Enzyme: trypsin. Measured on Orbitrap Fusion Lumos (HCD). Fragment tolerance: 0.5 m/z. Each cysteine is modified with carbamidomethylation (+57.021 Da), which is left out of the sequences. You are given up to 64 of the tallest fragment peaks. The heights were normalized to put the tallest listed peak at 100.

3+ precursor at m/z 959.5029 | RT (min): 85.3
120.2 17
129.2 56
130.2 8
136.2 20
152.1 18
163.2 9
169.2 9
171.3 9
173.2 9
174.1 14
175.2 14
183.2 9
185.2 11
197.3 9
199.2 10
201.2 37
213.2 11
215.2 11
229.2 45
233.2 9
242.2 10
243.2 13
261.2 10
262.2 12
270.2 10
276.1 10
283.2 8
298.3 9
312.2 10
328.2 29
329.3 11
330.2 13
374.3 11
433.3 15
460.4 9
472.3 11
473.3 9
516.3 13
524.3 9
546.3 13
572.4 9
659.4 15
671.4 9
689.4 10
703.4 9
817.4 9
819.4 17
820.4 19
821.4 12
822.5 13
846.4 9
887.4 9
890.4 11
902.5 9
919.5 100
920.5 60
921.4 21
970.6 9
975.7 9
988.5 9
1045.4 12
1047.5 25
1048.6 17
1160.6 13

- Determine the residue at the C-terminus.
  The residue is arginine (R).

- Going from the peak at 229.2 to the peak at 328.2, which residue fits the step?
  They sit 99.0 apart, and that matches valine (V) (residue mass 99.1).

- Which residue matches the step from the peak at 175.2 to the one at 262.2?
  The observed gap, 87.0, agrees with the residue mass of serine (S), 87.0.

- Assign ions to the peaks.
  175.2 y1; 262.2 y2; 433.3 y4; 546.3 y5; 659.4 y6; 330.2 y6²⁺; 822.5 y7; 919.5 y8; 460.4 y8²⁺; 1047.5 y9; 1160.6 y10; 975.7 y17²⁺; 229.2 b2; 328.2 b3; 689.4 b6; 970.6 b17-H2O²⁺; 201.2 a2; 524.3 b5-H2O or y9²⁺; 902.5 y16²⁺ or y8-NH3; 120.2 imm F; 136.2 imm Y; 920.5 y8 isotope; 1048.6 y9 isotope

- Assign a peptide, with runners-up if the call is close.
  DLVVDM(ox)THFIESLEAIKPYIIGNSR - very strong

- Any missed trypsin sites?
  None present.

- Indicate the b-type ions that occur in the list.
  b2, b3 and b6.

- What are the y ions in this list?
  y1, y2, y4, y5, y6, y7, y8, y9, y10 and y17.